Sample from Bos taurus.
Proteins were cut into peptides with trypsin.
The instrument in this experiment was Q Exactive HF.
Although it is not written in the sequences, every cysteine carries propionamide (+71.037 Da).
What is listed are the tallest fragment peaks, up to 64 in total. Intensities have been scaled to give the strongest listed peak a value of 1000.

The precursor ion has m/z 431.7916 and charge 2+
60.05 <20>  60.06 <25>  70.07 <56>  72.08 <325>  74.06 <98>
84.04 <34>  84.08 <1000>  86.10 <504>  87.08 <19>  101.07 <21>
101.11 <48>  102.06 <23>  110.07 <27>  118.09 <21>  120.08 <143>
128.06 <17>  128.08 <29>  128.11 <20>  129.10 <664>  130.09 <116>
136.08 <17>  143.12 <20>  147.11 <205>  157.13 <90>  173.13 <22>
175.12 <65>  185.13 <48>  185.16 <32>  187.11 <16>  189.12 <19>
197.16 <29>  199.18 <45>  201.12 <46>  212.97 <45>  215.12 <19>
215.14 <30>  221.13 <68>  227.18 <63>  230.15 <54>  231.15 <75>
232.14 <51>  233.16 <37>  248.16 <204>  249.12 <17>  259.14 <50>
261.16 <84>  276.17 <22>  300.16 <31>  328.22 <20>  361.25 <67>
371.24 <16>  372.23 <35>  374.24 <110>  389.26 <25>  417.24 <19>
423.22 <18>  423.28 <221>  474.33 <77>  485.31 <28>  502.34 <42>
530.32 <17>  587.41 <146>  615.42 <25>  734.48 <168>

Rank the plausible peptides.
KFLLITK, probability 99%

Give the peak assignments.
74.06 is imm. T; 84.08 is imm. K-NH3; 86.10 is imm. L/I; 101.11 is a1; 120.08 is imm. F; 129.10 is y1-H2O; 130.09 is y1-NH3; 147.11 is y1; 230.15 is y2-H2O; 248.16 is y2; 259.14 is b2-NH3; 276.17 is b2; 328.22 is internal LIT; 361.25 is y3; 371.24 is b3-H2O; 372.23 is b3-NH3; 374.24 is internal FLL; 389.26 is b3; 423.28 is precursor-NH3^2; 474.33 is y4; 485.31 is b4-NH3; 502.34 is b4; 587.41 is y5; 615.42 is b5; 734.48 is y6

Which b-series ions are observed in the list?
b2, b3, b4 and b5.

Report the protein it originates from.
UDP-glucuronosyltransferase (MGC152010, A0A3Q1NB06), residues 118 to 124.

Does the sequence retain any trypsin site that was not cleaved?
1, on the C-terminal side of K1.

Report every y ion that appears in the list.
y1, y2, y3, y4, y5 and y6.